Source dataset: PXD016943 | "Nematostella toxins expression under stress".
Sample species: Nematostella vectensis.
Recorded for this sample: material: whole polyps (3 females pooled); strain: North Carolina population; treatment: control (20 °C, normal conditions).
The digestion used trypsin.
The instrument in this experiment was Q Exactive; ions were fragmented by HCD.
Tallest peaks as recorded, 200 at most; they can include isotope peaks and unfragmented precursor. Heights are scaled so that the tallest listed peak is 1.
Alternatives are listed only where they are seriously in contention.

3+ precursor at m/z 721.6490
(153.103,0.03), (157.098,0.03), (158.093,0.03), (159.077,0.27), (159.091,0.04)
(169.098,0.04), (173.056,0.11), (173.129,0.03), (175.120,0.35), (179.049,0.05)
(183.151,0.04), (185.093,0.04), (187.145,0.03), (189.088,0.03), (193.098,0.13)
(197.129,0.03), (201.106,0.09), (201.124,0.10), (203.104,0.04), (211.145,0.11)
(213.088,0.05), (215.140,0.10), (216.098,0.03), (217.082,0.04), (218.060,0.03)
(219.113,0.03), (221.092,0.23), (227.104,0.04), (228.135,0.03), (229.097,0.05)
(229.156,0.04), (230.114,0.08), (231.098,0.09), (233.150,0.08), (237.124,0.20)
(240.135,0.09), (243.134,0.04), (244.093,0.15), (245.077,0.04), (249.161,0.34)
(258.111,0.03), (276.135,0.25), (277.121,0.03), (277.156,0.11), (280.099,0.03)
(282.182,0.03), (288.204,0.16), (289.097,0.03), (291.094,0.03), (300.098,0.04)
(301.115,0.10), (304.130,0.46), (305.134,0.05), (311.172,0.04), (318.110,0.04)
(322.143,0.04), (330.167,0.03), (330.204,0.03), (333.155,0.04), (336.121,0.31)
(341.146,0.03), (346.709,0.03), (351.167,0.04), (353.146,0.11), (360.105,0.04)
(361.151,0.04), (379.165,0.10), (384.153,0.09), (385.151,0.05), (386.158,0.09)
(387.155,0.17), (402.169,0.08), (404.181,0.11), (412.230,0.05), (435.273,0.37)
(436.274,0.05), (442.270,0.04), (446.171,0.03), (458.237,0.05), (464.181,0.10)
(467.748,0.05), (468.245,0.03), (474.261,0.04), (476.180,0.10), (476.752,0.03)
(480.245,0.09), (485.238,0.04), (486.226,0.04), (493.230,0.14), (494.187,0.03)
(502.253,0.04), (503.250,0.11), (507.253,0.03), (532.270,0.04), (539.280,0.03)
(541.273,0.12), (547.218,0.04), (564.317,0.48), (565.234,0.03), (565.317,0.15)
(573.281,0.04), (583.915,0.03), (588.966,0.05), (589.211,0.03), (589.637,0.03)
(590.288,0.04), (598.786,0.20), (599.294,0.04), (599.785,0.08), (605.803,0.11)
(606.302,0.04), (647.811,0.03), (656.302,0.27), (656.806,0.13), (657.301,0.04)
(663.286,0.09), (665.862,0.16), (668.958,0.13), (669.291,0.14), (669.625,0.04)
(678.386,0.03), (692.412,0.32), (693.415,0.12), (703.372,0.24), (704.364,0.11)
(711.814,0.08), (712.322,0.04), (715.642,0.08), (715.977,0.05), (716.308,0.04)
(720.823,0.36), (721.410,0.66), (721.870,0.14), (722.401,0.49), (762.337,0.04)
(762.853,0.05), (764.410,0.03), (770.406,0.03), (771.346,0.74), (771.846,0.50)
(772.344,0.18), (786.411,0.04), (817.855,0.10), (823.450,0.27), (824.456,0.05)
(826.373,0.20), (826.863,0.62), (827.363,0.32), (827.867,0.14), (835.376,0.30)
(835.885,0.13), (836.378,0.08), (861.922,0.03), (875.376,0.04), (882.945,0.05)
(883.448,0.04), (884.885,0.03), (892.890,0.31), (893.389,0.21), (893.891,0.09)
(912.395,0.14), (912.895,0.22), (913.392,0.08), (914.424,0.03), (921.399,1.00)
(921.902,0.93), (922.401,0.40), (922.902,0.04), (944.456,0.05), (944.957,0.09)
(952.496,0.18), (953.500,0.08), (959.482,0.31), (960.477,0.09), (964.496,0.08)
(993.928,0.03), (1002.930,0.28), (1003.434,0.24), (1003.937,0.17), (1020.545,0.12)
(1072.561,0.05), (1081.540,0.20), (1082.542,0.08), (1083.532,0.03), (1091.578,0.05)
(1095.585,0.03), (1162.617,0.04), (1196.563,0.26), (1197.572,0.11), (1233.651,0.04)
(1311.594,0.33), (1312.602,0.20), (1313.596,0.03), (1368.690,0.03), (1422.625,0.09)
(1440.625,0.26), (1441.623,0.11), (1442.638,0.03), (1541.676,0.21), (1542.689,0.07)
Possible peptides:
* GTYGDQTEDDEEMKEFLR - 99%
Modifications: none
Monoisotopic mass: 2161.9110 Da
Matched intensity: 66%
Measured neutral mass: 2161.925 Da
Order not shown by the fragments: G1-T2
What each peak is: 158.093 y1-NH3, 159.077 b2, 173.056 GD internal, 175.120 y1, 193.098 YG-CO internal, 203.104 TE-CO internal, 213.088 TE-H2O internal, 216.098 DQ-CO internal, 217.082 ED-CO internal, 221.092 YG internal, 230.114 QT internal, 231.098 TE internal, 244.093 DQ internal, 245.077 ED internal, 277.121 EF internal, 288.204 y2, 301.115 GDQ internal, 304.130 b3-H2O, 305.134 b3-H2O+i, 322.143 b3, 336.121 YGD internal, 346.709 y5(2+), 351.167 a4, 360.105 EDD internal, 361.151 b4-H2O, 379.165 b4, 412.230 y6(2+), 435.273 y3, 436.274 y3+i, 464.181 YGDQ internal, 467.748 y7-H2O(2+), 476.180 b5-H2O, 476.752 y7(2+), 494.187 b5, 532.270 y8-H2O(2+), 541.273 y8(2+), 564.317 y4, 565.317 y4+i, 598.786 y9(2+), 656.302 y10(2+), 656.806 y10(2+)+i, 668.958 y16(3+), 669.291 y16(3+)+i, 669.625 y16(3+)+2i, 692.412 y5, 693.415 y5+i, 711.814 y11-H2O(2+), 712.322 y11-H2O(2+)+i, 715.642 precursor-H2O(3+), 715.977 precursor-H2O(3+)+i, 716.308 precursor-H2O(3+)+2i, 762.337 y12-H2O(2+), 771.346 y12(2+), 771.846 y12(2+)+i, 772.344 y12(2+)+2i, 823.450 y6, 824.456 y6+i, 826.373 y13-H2O(2+), 826.863 y13-NH3(2+), 827.363 y13-NH3(2+)+i, 827.867 y13-NH3(2+)+2i, 835.376 y13(2+), 835.885 y13(2+)+i, 892.890 y14(2+), 893.389 y14(2+)+i, 893.891 y14(2+)+2i, 912.395 y15-H2O(2+), 912.895 y15-NH3(2+), 913.392 y15-NH3(2+)+i, 921.399 y15(2+), 921.902 y15(2+)+i, 922.401 y15(2+)+2i, 922.902 y15(2+)+3i, 952.496 y7, 953.500 y7+i, 993.928 y16-H2O(2+), 1002.930 y16(2+), 1003.434 y16(2+)+i, 1003.937 y16(2+)+2i, 1081.540 y8, 1082.542 y8+i, 1196.563 y9, 1197.572 y9+i, 1311.594 y10, 1312.602 y10+i, 1313.596 y10+2i, 1422.625 y11-H2O, 1440.625 y11, 1441.623 y11+i, 1442.638 y11+2i, 1541.676 y12, 1542.689 y12+i
Further peaks fit a co-eluting peptide: LPAAASGDMVLATVK, charge 2, m/z 722.40; its peaks: 211.145 b2, 282.182 b3, 1020.545 y10, 1091.578 y11, 1162.617 y12, 1233.651 y13